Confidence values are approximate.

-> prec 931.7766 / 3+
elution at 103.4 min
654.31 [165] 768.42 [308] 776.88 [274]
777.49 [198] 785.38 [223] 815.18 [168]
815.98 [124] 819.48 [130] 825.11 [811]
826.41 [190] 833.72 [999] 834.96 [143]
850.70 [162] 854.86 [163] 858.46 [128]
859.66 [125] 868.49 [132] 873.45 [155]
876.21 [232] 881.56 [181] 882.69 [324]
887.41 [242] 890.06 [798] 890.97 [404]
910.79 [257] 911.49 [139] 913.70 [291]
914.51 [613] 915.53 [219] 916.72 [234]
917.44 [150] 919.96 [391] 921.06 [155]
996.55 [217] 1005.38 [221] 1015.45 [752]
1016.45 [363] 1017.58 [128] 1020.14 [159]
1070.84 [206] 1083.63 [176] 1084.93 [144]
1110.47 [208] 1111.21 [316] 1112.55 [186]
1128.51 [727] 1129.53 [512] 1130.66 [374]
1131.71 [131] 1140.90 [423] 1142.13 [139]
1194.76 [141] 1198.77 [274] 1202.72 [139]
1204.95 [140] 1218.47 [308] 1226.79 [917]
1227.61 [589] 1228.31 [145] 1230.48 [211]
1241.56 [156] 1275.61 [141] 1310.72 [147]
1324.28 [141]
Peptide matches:
- GGNIGDGGGAADRVINQILTEMDGM(ox)STK: 0.75
- GGNIGDGGGAADRVINQILTEM(ox)DGMSTK: 0.10
These differ only in where the modification sits.
Protein match: Transitional endoplasmic reticulum ATPase (Vcp, Q01853)
Residues: 587-614
Protein's organism: Mus musculus
Observed mass: 2792.308 Da
Assigned peaks for the first candidate: 654.31 -> y6; 776.88 -> b17(2+); 785.38 -> y7; 833.72 -> b18(2+); 890.06 -> b19(2+); 914.51 -> y8; 915.53 -> y8 13C; 1005.38 -> b21(2+); 1015.45 -> y9; 1016.45 -> y9 13C; 1070.84 -> b22(2+); 1083.63 -> y20(2+); 1110.47 -> y10-H2O; 1128.51 -> y10; 1129.53 -> y10 13C; 1140.90 -> y22(2+); 1226.79 -> y24(2+); 1241.56 -> y11; 1310.72 -> b15; 1324.28 -> b27(2+)

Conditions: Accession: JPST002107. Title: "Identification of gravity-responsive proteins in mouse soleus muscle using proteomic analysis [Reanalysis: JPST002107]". The sample under study is from Mus musculus. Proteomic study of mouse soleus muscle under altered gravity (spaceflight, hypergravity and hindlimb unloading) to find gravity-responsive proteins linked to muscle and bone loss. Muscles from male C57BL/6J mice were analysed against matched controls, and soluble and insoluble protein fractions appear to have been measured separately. Conditions of this sample: strain: C57BL/6J; material: soleus muscle; treatment: hypergravity. Proteins were cut into peptides with trypsin. Acquisition instrument: LTQ Orbitrap Elite. Fragment tolerance: 0.5 m/z.